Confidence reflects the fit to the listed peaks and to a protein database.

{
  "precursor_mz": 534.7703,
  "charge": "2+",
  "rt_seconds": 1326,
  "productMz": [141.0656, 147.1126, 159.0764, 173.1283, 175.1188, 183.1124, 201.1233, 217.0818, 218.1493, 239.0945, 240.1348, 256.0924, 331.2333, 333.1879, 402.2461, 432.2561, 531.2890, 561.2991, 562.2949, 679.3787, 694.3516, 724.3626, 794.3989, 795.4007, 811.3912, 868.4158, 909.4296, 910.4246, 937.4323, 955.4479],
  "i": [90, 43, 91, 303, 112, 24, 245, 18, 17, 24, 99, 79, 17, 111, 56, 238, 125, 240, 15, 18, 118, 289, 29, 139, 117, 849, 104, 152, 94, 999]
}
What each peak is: 175.1188 [y1+], 333.1879 [y3+], 432.2561 [y4+], 561.2991 [y5+], 724.3626 [y6+], 811.3912 [y7+], 868.4158 [y8+], 955.4479 [y9+], 201.1233 [b2+], 937.4323 [y9-H2O+], 183.1124 [b2-H2O+], 240.1348 [b3-H2O+], 173.1283 [a2+], 141.0656 [internal-SA-H2O], 159.0764 [internal-SA]
Leading candidate: ISGSYEVSAR
Chance of being right: 99%
Mods: none; Molecular formula: C45H73N13O17; Calculated mass: 1067.5247 Da; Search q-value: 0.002; Residues the ladder does not order: S8-A9

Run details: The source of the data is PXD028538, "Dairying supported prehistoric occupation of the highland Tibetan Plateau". Experimental condition: extract: SP3 protein extraction, tryptic peptides. Protease for the digest: trypsin. Mass spectrometer used: Q Exactive.